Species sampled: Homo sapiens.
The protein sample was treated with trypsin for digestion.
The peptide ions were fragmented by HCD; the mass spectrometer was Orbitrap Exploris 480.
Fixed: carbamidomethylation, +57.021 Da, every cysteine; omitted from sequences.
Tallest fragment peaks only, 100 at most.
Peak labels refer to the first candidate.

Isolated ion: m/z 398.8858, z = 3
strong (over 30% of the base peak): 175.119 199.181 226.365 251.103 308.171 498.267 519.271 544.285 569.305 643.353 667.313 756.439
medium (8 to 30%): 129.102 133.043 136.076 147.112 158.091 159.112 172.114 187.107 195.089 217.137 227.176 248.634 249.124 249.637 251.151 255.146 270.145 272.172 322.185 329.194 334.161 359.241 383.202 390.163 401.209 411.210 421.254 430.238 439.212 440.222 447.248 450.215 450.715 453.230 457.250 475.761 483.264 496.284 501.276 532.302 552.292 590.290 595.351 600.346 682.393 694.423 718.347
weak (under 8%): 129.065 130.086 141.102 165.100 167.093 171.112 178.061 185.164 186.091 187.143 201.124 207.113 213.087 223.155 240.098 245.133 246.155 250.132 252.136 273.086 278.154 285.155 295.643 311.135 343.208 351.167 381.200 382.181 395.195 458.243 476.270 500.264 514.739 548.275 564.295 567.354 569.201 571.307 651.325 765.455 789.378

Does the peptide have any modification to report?
No, none to report.

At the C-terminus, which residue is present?
Arginine [R].

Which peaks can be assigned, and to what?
[(158.091, "y1-NH3"), (175.119, "y1"), (217.137, "a2"), (245.133, "b2"), (255.146, "y2-NH3"), (272.172, "y2"), (308.171, "int. LGH"), (322.185, "y6(2+)"), (343.208, "y3"), (421.254, "int. LGHL"), (439.212, "b4"), (440.222, "y4-NH3"), (447.248, "y8(2+)"), (453.230, "b9-H2O(2+)"), (457.250, "y4"), (475.761, "y9(2+)"), (532.302, "y10(2+)"), (544.285, "y5"), (552.292, "b5"), (643.353, "y6"), (756.439, "y7")]

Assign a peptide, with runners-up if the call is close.
MLGHLVSNAPR [0.99]

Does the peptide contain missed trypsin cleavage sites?
No.

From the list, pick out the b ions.
b2, b4 and b5.

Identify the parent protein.
Serine/threonine-protein kinase mTOR (MTOR, P42345), residues 756 to 766.

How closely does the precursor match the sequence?
Since the calculated m/z is 398.8852, the error works out to +1.4 ppm.